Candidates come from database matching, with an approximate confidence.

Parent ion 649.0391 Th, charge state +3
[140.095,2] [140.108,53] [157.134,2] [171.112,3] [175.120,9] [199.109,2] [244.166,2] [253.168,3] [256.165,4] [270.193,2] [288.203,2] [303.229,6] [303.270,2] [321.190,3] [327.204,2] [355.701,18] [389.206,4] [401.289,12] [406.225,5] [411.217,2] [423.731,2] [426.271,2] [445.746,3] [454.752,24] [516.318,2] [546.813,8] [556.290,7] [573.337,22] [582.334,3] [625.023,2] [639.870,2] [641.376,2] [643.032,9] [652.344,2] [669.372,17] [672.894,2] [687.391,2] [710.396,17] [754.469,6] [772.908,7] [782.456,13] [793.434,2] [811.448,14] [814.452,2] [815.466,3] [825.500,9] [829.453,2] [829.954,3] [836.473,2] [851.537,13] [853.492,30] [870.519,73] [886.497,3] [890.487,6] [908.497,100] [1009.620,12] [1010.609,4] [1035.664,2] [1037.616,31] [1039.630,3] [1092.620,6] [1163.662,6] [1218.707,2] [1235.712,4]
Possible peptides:
#1 LRDNGLLAK(+56.03)PTHGDIIR (90%)
Elemental formula: C85H145N27O25
Monoisotopic mass: 1944.0905 Da
Precursor error: +2.6 ppm
Intensity explained: 68%
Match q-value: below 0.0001
Species: Homo sapiens
Precursor neutral mass: 1944.095 Da
Fragment assignments:
y8 908.497
b9 1037.616
b8 853.492
y8++ 454.752
y5 573.337
y6++ 355.701
b6 669.372
y6 710.396
y7 811.448
b7 782.456
a9 1009.620
y3 401.289
a8 825.500
y1 175.120
precursor-H2O+++ 643.032
y9++ 546.813
b14++ 772.908
b5 556.290
y9 1092.620
y10 1163.662
y8-H2O 890.487
y7++ 406.225
int. AK(+56.03) 256.165
b11 1235.712
int. GL 171.112
y10++ 582.334
y8-H2O++ 445.746
y15-NH3++ 829.954
b2-NH3 253.168
y4 516.318
a6 641.376
y7-H2O 793.434
int. PT 199.109
b6-NH3 652.344
y2 288.203
b2 270.193
b8-NH3 836.473
b15++ 829.453

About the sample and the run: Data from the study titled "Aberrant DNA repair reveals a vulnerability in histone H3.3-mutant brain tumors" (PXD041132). The material is from Homo sapiens. enzyme=trypsin. Acquired on Q Exactive HF with HCD.